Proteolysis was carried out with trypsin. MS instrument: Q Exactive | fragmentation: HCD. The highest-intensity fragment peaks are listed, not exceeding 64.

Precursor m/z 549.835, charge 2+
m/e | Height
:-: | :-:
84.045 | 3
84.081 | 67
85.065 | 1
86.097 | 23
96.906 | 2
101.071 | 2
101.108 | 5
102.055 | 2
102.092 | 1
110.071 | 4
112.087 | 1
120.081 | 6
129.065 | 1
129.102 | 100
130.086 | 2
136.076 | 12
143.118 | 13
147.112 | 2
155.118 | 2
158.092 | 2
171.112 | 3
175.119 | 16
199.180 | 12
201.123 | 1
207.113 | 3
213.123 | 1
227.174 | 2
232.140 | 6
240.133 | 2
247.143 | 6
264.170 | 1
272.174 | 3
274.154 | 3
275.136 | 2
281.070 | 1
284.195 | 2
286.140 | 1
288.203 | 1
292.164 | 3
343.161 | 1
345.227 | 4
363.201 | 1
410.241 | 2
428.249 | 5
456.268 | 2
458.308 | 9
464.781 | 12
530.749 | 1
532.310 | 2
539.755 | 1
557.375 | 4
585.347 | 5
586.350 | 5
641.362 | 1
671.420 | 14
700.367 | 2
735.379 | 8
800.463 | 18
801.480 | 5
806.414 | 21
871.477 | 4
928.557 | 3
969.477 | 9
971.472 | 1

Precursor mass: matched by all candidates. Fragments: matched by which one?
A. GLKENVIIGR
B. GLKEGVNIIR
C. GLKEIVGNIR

Choice A, GLKENVIIGR. b and y ions that find a matching peak: 12 for A, 8 for B and 8 for C.

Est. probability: 0.99
Peak annotations:
  84.045 Imm-E-H2O
  84.081 Imm-K-NH3
  86.097 Imm-L/I
  101.108 Imm-K
  102.055 Imm-E
  112.087 Imm-R-NH3
  143.118 a2
  158.092 y1-NH3
  171.112 b2
  175.119 y1
  232.140 y2
  284.195 internal-IIG
  343.161 internal-ENV
  345.227 y3
  410.241 b4-H2O
  428.249 b4
  456.268 y8-NH3++
  458.308 y4
  464.781 y8++
  557.375 y5
  641.362 b6
  671.420 y6
  800.463 y7
  928.557 y8
Probable co-eluting peptide: KYAGENFLR/2 at m/z 549.29, with y2 288.203, b2 292.164, b3 363.201, y6 735.379, y7 806.414, y8 969.477